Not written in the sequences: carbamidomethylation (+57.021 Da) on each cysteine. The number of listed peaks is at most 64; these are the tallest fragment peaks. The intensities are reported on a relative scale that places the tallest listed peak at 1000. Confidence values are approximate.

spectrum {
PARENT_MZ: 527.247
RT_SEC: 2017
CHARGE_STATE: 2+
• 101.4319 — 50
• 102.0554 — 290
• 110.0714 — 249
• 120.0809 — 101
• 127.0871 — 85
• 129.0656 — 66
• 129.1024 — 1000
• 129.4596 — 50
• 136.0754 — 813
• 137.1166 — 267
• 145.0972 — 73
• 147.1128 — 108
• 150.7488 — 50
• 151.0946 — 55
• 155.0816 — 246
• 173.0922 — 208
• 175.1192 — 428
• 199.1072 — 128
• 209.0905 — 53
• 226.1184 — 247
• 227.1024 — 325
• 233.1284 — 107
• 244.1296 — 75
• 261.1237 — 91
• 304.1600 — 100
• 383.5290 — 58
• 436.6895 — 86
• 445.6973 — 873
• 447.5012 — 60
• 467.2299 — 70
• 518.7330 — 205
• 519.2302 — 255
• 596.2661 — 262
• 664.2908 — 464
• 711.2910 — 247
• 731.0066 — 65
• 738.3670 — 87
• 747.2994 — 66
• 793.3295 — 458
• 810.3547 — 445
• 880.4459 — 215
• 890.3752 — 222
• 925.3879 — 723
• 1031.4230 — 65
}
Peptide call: KDVDEYER (secure, 99%)
Mods: none
Molecular formula: C44H68N12O18
Theoretical neutral mass: 1052.4775 Da
Share of listed intensity explained: 49%
Cleavages seen: 7 of 7
Organism: Homo sapiens
Neutral mass: 1052.479 Da
Order not shown by the fragments: none
Peak annotations: 102.06 -> immonium E; 136.08 -> immonium Y; 175.12 -> y1; 226.12 -> b2-H2O; 227.10 -> b2-NH3; 244.13 -> b2; 304.16 -> y2; 467.23 -> y3; 518.73 -> precursor-NH3 2+; 519.23 -> precursor-NH3 2+ isotope; 596.27 -> y4; 711.29 -> y5; 793.33 -> y6-NH3; 810.35 -> y6; 925.39 -> y7

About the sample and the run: The sample material stems from Homo sapiens. Recorded for this sample: material: formalin-fixed paraffin-embedded tumor tissue; clinical group: diffuse large B-cell lymphoma; mixed: patient tumor and super-SILAC cell line standard; extract: tryptic peptides, strong anion exchange fractionation. Proteins were subjected to digestion with trypsin. Acquired with HCD fragmentation.